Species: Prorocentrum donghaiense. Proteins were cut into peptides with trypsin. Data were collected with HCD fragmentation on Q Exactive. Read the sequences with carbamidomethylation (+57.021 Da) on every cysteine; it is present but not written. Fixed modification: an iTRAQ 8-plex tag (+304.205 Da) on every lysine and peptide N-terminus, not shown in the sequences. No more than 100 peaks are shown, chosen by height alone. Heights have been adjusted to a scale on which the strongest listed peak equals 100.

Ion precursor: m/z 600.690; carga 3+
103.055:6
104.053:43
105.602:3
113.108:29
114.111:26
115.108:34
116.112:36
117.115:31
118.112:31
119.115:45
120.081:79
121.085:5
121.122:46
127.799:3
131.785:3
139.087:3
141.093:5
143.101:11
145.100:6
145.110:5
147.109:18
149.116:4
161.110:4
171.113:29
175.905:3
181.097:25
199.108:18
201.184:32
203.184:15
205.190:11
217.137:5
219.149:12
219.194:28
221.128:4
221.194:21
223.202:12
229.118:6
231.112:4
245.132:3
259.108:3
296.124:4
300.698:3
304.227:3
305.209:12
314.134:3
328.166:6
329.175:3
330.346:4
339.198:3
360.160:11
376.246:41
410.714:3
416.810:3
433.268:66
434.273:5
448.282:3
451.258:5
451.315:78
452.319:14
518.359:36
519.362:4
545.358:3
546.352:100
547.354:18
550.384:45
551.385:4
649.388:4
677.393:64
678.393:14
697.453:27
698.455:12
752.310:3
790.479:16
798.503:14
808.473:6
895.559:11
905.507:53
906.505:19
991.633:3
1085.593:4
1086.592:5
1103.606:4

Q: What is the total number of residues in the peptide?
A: It contains 11 residues.

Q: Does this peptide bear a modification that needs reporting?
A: No, there is none to report.

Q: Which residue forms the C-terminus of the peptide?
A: K (lysine).

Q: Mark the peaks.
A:
- 451.315: y1 +K
- 550.384: y2 +V
- 697.453: y3 +F
- 798.503: y4 +T
- 895.559: y5 +P
- 448.282: y5++
- 376.246: b1 +A
- 433.268: b2 +G
- 546.352: b3 +I
- 677.393: b4 +M
- 790.479: b5 +L
- 905.507: b6 +D
- 1103.606: b8 +PT
- 1085.593: b8-H2O
- 518.359: a3
- 171.113: internal GI
- 181.097: internal PT-H2O
- 199.108: internal PT
- 217.137: internal IM-CO
- 229.118: internal LD
- 245.132: internal IM
- 296.124: internal DPT-H2O
- 314.134: internal DPT
- 360.160: internal MLD
- 104.053: imm M
- 305.209: tag ion
- 113.108: reporter
- 114.111: reporter
- 115.108: reporter
- 116.112: reporter
- 117.115: reporter
- 118.112: reporter
- 119.115: reporter
- 121.122: reporter
- 434.273: b2 isotope
- 452.319: y1 isotope
- 519.362: a3 isotope
- 547.354: b3 isotope
- 551.385: y2 isotope
- 678.393: b4 isotope
- 698.455: y3 isotope
- 906.505: b6 isotope
- 1086.592: b8-H2O isotope

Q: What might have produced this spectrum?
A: AGIMLDPTFVK
Reliability: 99%

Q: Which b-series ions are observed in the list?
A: b1, b2, b3, b4, b5, b6 and b8.

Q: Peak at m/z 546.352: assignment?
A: The peak at m/z 546.352 is assigned to b3, which represents the first 3 residues (AGI), charge 1+.

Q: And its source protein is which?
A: Glyceraldehyde-3-phosphate dehydrogenase (GAPDH, T2B2L6), residues 279 to 289 (shared; other genes: 6).

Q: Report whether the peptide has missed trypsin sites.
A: Missed cleavages: none.